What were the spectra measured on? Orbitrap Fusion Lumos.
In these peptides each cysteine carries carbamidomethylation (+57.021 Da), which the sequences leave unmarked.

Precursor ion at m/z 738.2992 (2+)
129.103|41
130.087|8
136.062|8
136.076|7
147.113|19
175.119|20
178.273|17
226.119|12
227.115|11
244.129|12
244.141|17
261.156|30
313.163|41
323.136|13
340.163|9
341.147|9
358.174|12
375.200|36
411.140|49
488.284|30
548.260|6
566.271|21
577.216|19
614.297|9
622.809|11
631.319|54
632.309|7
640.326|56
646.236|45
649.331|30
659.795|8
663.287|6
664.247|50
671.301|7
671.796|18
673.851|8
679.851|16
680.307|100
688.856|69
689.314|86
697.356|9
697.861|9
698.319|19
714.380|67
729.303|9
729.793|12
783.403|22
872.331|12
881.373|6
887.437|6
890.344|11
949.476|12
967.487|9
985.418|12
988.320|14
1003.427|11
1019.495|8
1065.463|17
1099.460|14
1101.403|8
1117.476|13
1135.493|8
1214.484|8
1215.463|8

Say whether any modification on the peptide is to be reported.
Reportable modification: yes; phosphorylation on S3 and phosphorylation on S6.

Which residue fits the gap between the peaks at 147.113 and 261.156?
The interval measures 114.043 and matches asparagine (N), residue mass 114.043.

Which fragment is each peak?
147.113 y1 +K; 261.156 y2 +N; 375.200 y3 +N; 488.284 y4 +L; 714.380 y6 +PE; 881.373 y7 +S(+79.97); 1065.463 y9 +PS; 244.141 b2 +SR; 411.140 b3 +S(+79.97); 988.320 b8; 1101.403 b9 +L; 129.103 y1-H2O; 130.087 y1-NH3; 244.129 y2-NH3; 358.174 y3-NH3; 697.356 y6-NH3; 783.403 y7-H3PO4; 967.487 y9-H3PO4; 227.115 b2-NH3; 313.163 b3-H3PO4; 577.216 b5-H2O; 664.247 b6-H3PO4; 890.344 b8-H3PO4; 1003.427 b9-H3PO4; 1117.476 b10-H3PO4; 689.314 p-H3PO4(2+); 729.303 p-H2O(2+); 729.793 p-NH3(2+)

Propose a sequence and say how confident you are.
  SRS(+79.97)PSS(+79.97)PELNNK 90%
  SRS(+79.97)PS(+79.97)SPELNNK 10%
Localization is not certain.